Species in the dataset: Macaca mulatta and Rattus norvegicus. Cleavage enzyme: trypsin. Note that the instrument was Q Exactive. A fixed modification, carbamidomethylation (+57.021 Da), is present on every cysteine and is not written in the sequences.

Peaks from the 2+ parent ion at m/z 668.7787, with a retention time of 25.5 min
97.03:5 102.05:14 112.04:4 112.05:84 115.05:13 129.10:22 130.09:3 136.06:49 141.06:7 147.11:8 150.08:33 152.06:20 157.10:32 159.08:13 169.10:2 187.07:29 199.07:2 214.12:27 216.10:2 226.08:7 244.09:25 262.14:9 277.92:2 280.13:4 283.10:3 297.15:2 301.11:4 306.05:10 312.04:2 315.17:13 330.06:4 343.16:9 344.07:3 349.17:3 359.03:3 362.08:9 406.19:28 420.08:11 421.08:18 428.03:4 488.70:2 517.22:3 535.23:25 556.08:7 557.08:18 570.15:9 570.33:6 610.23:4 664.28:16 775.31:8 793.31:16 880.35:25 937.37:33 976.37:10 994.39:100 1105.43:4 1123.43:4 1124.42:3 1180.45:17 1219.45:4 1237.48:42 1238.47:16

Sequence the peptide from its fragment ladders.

Precursor record: m/z 668.7787 | charge 2+ | neutral mass 1335.543 Da.

y ladder, starting at 19.018 for water plus a proton, read from the C-terminus:
y1 147.11: +128.09 = K
y2 262.14: +115.03 = D
y3 349.17: +87.03 = S
y4 406.19: +57.02 = G
y5 535.23: +129.04 = E
y6 664.28: +129.05 = E
y7 793.31: +129.03 = E
y8 880.35: +87.04 = S
y9 937.37: +57.02 = G
y10 994.39: +57.02 = G
y11 1123.43: +129.04 = E
y12 1180.45: +57.02 = G
y13 1237.48: +57.03 = G
Going from the last y ion to the whole peptide (MH+): 99.07 = V

Beginning at a proton (1.007), read the b ions from the N-terminus:
b ion 157.10: +156.09 = a gap that could be R, or G + V
b ion 214.12: +57.02 = G
b ion 343.16: +129.04 = E

Match = VGGEGGSEEEGSDK, mass (calc.) = 1335.543 Da.

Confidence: almost certain, 99%
Fragment matches: 102.05 [Imm-E], 115.05 [int(GG)], 129.10 [a2], 130.09 [y1-NH3], 147.11 [y1], 157.10 [b2], 159.08 [int(GE-CO)], 187.07 [int(GE)], 214.12 [b3], 226.08 [int(GGE-H2O)], 244.09 [int(GGE)], 262.14 [y2], 301.11 [int(GGEG)], 315.17 [a4], 343.16 [b4], 349.17 [y3], 406.19 [y4], 488.70 [y10-H2O++], 517.22 [y5-H2O], 535.23 [y5], 610.23 [y13-H2O++], 664.28 [y6], 775.31 [y7-H2O], 793.31 [y7], 880.35 [y8], 937.37 [y9], 976.37 [y10-H2O], 994.39 [y10], 1105.43 [y11-H2O], 1123.43 [y11], 1180.45 [y12], 1219.45 [y13-H2O], 1237.48 [y13]